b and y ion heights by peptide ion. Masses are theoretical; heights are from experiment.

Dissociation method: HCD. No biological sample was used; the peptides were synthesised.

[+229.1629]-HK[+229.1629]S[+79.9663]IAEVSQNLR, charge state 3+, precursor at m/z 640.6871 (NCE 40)
175.119 100 y1
288.203 18 y2
362.747 26 b2^2
367.229 24 b1
402.246 7 y3
530.305 4 y4
538.307 3 b5^2
602.828 4 b6^2
617.337 16 y5
716.405 18 y6
845.448 11 y7
916.485 22 y8
1029.569 11 y9

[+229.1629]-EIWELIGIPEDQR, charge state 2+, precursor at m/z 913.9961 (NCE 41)
175.119 18 y1
303.178 100 y2
359.213 64 b1
418.204 5 y3
472.297 32 b2
644.300 15 y5
658.376 17 b3
787.419 51 b4
814.405 10 y7
900.503 27 b5
927.489 7 y8
1013.587 7 b6
1040.573 8 y9
1070.608 17 b7
1169.616 4 y10
1355.695 8 y11
1468.779 4 y12

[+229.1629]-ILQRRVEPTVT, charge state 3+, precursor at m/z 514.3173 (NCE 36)
120.066 73 y1
219.134 16 y2
343.254 22 b1
370.753 7 b4^2
417.234 13 y4
448.803 22 b5^2
456.338 13 b2
498.337 9 b6^2
562.859 96 b7^2
584.397 9 b3
611.385 22 b8^2
661.909 100 b9^2
711.443 11 b10^2

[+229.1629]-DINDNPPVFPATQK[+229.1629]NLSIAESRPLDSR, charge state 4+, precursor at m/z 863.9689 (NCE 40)
175.119 10 y1
262.151 100 y2
345.197 23 b1
377.178 1 y3
415.728 6 y7^2
458.281 13 b2
572.324 14 b3
587.315 11 y5
687.351 66 b4
729.389 1 y13^2
738.080 6 y18^3
787.103 3 y19^3
801.394 83 b5
830.448 4 y7
852.476 3 y21^3
884.827 3 y22^3
898.447 6 b6
995.500 1 b7
1022.571 2 y16^2
1030.528 1 y9
1058.090 1 y17^2
1064.575 4 b25^3
1093.586 2 b26^3
1094.568 6 b8
1106.616 18 y18^2
1180.150 6 y19^2
1229.684 2 y20^2
1241.636 3 b9
1278.211 7 y21^2
1326.737 2 y22^2

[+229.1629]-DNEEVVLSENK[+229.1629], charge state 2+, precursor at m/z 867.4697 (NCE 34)
345.197 100 b1
376.276 74 y1
459.240 34 b2
490.319 87 y2
588.283 47 b3
619.361 29 y3
706.393 85 y4
717.325 98 b4
816.394 91 b5
819.477 71 y5
915.462 78 b6
918.546 48 y6
1017.614 24 y7
1028.546 41 b7
1115.578 11 b8
1146.657 13 y8
1244.621 5 b9
1275.699 1 y9

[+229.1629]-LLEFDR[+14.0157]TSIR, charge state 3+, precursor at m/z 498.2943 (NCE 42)
175.119 100 y1
288.203 10 y2
323.703 65 y5^2
343.254 63 b1
375.235 30 y3
381.217 4 y6^2
454.751 21 y7^2
456.338 55 b2
476.283 50 y4
509.300 8 b6^2
519.272 6 y8^2
559.824 6 b7^2
575.814 17 y9^2
585.381 66 b3
603.340 25 b8^2
646.399 18 y5
732.449 10 b4
847.476 22 b5

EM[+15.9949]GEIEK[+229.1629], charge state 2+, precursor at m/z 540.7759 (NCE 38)
277.085 9 b2
334.107 8 b3
376.276 57 y1
463.149 4 b4
505.318 100 y2
618.402 64 y3
747.445 8 y4
804.466 49 y5

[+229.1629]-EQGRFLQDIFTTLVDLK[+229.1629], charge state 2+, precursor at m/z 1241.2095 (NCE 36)
359.213 7 b1
376.276 48 y1
487.271 6 b2
489.360 100 y2
602.320 9 b8^2
604.387 27 y3
658.862 4 b9^2
700.394 6 b4
703.455 15 y4
816.539 6 y5
833.444 8 b12^2
847.462 3 b5
889.986 4 b13^2
917.587 8 y6
997.033 18 b15^2
1018.635 7 y7
1053.575 5 b16^2
1062.107 11 y16^2
1088.605 6 b7
1165.703 9 y8
1203.632 52 b8
1278.787 20 y9
1316.716 4 b9
1463.784 2 b10
1993.059 7 b15

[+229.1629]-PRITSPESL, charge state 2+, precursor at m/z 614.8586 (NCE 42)
132.102 56 y1
219.134 54 y2
327.223 3 b1
349.232 10 b4^2
392.748 23 b5^2
441.274 15 b6^2
445.229 16 y4
483.324 16 b2
505.795 100 b7^2
549.311 21 b8^2
697.456 8 b4
784.488 31 b5
1010.583 25 b7

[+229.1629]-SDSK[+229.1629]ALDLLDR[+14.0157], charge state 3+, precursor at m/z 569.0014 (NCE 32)
189.135 79 y1
304.162 2 y2
317.202 3 b1
417.246 1 y3
432.229 29 b2
438.763 6 b4^2
474.282 7 b5^2
519.261 1 b3
530.330 39 y4
530.824 11 b6^2
588.337 100 b7^2
593.871 3 y8^2
637.388 38 y9^2
644.879 18 b8^2
694.901 4 y10^2
701.421 10 b9^2
758.441 4 y6
758.935 70 b10^2
829.478 2 y7